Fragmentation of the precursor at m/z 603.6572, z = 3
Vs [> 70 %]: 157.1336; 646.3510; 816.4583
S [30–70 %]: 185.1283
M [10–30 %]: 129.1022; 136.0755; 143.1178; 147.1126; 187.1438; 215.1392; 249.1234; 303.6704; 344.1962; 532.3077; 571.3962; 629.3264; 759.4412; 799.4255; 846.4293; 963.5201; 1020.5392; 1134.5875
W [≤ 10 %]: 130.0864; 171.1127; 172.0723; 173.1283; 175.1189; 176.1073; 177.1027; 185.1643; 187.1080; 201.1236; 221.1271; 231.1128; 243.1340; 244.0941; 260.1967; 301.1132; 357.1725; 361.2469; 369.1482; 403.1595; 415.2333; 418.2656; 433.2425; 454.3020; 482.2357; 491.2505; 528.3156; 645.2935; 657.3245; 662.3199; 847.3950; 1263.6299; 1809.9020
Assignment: AIFTLENGFGINNGTLK (0.99)
Modified residues: none
Elemental formula: C82H129N21O25
Explained intensity: 83%
Bond coverage: 14 of 16
Neutral mass: 1807.950 Da
Residues whose order the peaks leave open: A1-I2, F3-T4
Peak annotations: 147.1126 [y1+], 260.1967 [y2+], 361.2469 [y3+], 418.2656 [y4+], 532.3077 [y5+], 646.3510 [y6+], 759.4412 [y7+], 816.4583 [y8+], 963.5201 [y9+], 1020.5392 [y10+], 1134.5875 [y11+], 1263.6299 [y12+], 185.1283 [b2+], 433.2425 [b4+], 846.4293 [b8+], 129.1022 [y1-H2O+], 130.0864 [y1-NH3+], 201.1236 [y4-NH3++], 629.3264 [y6-NH3+], 799.4255 [y8-NH3+], 415.2333 [b4-H2O+], 528.3156 [b5-H2O+], 157.1336 [a2+], 143.1178 [int(GI-CO)], 171.1127 [int(GI)], 172.0723 [int(NG)], 187.1438 [int(TL-CO)], 215.1392 [int(TL)], 221.1271 [int(FT-CO)], 231.1128 [int(FT-H2O)], 243.1340 [int(LE)], 244.0941 [int(EN)], 249.1234 [int(FT)], 301.1132 [int(ENG)], 491.2505 [int(FTLE)]

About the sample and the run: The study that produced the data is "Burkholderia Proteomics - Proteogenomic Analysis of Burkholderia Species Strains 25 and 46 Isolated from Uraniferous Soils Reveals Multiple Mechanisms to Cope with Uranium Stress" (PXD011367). Sample species: Burkholderia sp. H5.7(2011). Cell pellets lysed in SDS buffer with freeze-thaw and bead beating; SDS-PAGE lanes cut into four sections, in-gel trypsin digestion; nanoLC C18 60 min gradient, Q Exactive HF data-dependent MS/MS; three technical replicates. Sample conditions: strain: SRS-46; genome: SAMN08567954; material: cells; treatment: uranyl nitrate; dose: 1000 µM uranium; time: 1 day; medium: 4 M medium with 0.04% yeast extract. Digestion of the proteins employed trypsin.